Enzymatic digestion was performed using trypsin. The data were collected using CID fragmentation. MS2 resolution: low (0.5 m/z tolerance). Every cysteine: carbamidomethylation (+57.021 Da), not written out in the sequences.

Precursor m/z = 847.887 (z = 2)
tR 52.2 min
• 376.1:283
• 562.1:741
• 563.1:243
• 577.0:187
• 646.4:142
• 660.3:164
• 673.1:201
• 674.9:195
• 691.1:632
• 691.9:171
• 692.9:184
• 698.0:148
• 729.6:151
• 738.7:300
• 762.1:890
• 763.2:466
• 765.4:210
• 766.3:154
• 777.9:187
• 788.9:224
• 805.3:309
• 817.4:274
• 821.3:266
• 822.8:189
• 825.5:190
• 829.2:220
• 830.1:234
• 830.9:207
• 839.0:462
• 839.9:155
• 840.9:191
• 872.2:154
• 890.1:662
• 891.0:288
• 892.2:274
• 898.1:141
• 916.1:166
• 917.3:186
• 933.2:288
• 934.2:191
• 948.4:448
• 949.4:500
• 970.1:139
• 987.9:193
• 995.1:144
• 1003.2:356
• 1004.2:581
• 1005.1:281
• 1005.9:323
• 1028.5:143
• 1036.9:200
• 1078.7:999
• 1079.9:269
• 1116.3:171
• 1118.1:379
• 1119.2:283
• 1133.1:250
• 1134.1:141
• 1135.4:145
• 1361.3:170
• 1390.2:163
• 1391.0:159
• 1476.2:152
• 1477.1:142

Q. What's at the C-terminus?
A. Lysine, i.e. K.

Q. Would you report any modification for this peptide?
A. The answer is no.

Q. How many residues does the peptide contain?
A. Residues: 15.

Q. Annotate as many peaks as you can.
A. 376.1: y4, 562.1: y5 +W, 691.1: y6 +E, 762.1: y7 +A, 890.1: y8 +Q, 1003.2: y9 +L, 1118.1: y10 +D, 1361.3: y12 +NE, 1476.2: y13 +D, 738.7: y13^2+, 577.0: b5, 805.3: b7 +DL, 933.2: b8 +Q, 1004.2: b9 +A, 1133.1: b10 +E, 1390.2: b12 +WA, 673.1: y6-18, 872.2: y8-18, 674.9: b6-17, 916.1: b8-17, 1116.3: b10-17, 839.0: precursor-18^2+, 563.1: y5 isotope, 763.2: y7 isotope, 891.0: y8 isotope, 934.2: b8 isotope, 1005.1: b9 isotope, 1119.2: y10 isotope, 1134.1: b10 isotope, 1477.1: y13 isotope

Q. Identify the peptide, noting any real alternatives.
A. FADNEDLQAEWASAK
Reliability: 99%

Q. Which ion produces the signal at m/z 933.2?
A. The signal at m/z 933.2 is annotated b8: the first 8 residues (FADNEDLQ), charge 1+.

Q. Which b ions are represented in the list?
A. b5, b7, b8, b9, b10 and b12.

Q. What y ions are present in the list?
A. y4, y5, y6, y7, y8, y9, y10, y12 and y13.

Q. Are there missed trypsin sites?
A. Count: 0.